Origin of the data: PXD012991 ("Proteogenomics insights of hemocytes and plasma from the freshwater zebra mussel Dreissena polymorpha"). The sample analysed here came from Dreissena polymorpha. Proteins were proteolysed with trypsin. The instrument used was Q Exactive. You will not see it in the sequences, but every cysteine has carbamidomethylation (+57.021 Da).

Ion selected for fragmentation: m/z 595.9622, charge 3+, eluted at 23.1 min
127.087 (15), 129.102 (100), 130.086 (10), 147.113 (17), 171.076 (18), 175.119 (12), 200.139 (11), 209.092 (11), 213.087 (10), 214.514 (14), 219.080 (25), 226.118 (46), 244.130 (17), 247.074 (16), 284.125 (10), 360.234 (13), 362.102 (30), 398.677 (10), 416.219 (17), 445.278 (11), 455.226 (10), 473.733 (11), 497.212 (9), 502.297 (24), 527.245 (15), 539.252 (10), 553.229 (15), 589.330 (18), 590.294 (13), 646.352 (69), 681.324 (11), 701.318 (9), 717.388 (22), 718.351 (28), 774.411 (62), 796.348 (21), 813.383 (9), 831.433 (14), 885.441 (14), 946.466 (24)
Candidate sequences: no reliable match